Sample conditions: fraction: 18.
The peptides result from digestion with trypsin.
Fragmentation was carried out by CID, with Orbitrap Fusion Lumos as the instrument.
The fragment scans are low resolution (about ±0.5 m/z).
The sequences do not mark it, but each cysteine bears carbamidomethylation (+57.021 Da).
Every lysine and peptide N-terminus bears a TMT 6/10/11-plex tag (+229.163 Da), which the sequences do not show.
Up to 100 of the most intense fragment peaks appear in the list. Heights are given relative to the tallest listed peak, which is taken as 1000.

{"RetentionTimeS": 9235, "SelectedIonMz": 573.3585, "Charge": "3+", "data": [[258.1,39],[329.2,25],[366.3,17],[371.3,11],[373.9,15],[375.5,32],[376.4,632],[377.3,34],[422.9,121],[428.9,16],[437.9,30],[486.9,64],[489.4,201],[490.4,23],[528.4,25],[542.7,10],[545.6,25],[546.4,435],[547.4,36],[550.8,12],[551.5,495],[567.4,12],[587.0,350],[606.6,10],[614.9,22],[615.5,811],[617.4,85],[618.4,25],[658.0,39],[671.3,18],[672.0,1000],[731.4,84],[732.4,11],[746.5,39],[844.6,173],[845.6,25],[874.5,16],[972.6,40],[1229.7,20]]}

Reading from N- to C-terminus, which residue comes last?
K = lysine.

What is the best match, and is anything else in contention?
IIQFIQEQLK (near certain)

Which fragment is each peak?
376.4: y1; 489.4: y2; 617.4: y3; 746.5: y4; 874.5: y5; 437.9: y5²⁺; 731.4: b4; 844.6: b5; 422.9: b5²⁺; 972.6: b6; 486.9: b6²⁺; 551.5: b7²⁺; 1229.7: b8; 615.5: b8²⁺; 672.0: b9²⁺; 377.3: y1 iso1; 490.4: y2 iso1; 618.4: y3 iso1; 732.4: b4 iso1; 845.6: b5 iso1

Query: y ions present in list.
y1, y2, y3, y4 and y5.

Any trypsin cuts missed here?
Zero.

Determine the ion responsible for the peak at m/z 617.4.
m/z 617.4 = y3; the last 3 residues (QLK), charge 1+.